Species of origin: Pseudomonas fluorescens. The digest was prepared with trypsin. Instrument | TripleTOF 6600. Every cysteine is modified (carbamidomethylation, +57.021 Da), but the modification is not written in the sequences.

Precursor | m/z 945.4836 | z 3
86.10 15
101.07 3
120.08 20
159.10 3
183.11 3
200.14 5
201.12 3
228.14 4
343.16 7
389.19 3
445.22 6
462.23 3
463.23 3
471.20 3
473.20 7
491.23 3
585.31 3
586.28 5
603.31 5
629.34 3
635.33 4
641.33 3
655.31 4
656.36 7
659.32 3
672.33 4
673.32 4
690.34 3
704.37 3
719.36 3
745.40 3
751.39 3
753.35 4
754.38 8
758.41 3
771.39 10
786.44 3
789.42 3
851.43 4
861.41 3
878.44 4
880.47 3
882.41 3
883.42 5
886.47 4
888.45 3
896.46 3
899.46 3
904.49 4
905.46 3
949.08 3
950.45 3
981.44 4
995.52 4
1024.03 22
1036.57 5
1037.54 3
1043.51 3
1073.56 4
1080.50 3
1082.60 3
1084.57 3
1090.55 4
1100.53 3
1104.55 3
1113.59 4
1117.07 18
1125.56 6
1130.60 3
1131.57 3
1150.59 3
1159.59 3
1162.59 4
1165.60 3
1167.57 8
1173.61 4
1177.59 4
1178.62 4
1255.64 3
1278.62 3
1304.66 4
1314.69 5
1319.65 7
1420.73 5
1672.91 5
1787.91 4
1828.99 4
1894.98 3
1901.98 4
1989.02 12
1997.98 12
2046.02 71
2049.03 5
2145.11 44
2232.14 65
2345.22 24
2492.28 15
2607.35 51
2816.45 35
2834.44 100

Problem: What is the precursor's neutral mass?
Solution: Subtract 1.00728 from the m/z and multiply the result by 3: 2833.429 Da.

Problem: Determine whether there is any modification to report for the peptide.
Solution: Negative.

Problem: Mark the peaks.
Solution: 656.36 y(5)+ | 771.39 y(6)+ | 1672.91 y(14)+ | 1787.91 y(15)+ | 1901.98 y(16)+ | 1989.02 y(17)+ | 2046.02 y(18)+ | 2145.11 y(19)+ | 2232.14 y(20)+ | 2345.22 y(21)+ | 2492.28 y(22)+ | 2607.35 y(23)+ | 228.14 b(2)+ | 343.16 b(3)+ | 603.31 b(5)+ | 690.34 b(6)+ | 789.42 b(7)+ | 1036.57 y(9)-H2O+ | 1037.54 y(9)-NH3+ | 473.20 b(4)-NH3+ | 585.31 b(5)-H2O+ | 586.28 b(5)-NH3+ | 672.33 b(6)-H2O+ | 673.32 b(6)-NH3+ | 1159.59 b(21)-NH3++ | 101.07 a(1)+ | 200.14 a(2)+ | 2834.44 p+ | 183.11 int LS-H2O | 201.12 int LS | 86.10 L/I immonium | 120.08 F immonium

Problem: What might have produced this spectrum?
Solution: QVDFLSVGSNDLTQYLLAVDRNNPR 98%

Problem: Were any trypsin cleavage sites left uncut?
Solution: The missed-cleavage count is 1, with no cut after R21.

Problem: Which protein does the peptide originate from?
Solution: phosphoenolpyruvate--protein phosphotransferase (A1D17_16130, A0A166NN93), residues 618 to 642; number of other genes with the same peptide: 16.

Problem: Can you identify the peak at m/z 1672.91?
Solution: That peak, m/z 1672.91, is y(14)+: the last 14 residues (LTQYLLAVDRNNPR), charge 1+.

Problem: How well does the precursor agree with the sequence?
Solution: Calc. m/z 945.4859, error -2.4 ppm.